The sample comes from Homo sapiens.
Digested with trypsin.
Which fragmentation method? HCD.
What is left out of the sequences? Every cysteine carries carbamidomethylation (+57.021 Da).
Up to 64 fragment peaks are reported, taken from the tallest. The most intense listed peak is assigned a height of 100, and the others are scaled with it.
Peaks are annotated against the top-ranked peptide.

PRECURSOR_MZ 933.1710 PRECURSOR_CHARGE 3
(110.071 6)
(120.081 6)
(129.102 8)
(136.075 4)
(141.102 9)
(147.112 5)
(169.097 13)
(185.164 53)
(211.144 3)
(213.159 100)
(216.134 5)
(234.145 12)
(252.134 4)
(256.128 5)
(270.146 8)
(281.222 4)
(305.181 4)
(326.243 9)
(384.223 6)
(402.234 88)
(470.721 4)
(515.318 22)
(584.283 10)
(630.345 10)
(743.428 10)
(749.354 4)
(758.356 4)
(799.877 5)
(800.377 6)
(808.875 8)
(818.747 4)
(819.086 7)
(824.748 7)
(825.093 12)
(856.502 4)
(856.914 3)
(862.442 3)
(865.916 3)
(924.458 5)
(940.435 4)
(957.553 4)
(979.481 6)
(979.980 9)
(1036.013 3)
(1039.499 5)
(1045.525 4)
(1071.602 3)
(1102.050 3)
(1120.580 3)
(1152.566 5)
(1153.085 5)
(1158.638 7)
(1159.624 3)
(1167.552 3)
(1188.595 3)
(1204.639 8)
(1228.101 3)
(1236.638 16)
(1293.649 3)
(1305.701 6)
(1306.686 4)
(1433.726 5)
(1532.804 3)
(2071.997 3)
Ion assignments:
  147.112 y1+
  234.145 y2+
  305.181 y3+
  402.234 y4+
  515.318 y5+
  630.345 y6+
  743.428 y7+
  957.553 y9+
  1071.602 y10+
  1158.638 y11+
  1305.701 y12+
  1045.525 y18++
  1236.638 y22++
  213.159 b2+
  326.243 b3+
  129.102 y1-H2O+
  216.134 y2-H2O+
  384.223 y4-H2O+
  1204.639 y22-CH4SO++
  185.164 a2+
  141.102 internal-PA-CO
  169.097 internal-PA
  211.144 internal-LP
  252.134 internal-PAT-H2O
  256.128 internal-PAS
  270.146 internal-PAT
  110.071 imm H
  120.081 imm F
Possible sequences: {"VLLPATLM[Oxidation]LCHVQFSNTLLDIPASK": "confident, 99%"}
Modifications: oxidation on M8 | Explained intensity: 72% | Backbone bonds with an ion: 14 of 24 | From protein: Nuclear pore membrane glycoprotein 210-like (NUP210L, Q5VU65) | Location: 1607-1631 | Protein's organism: Homo sapiens | Observed mass: 2796.491 Da | Order taken from the database: V1-L2, P4-L7, M8-Q13, T17-L18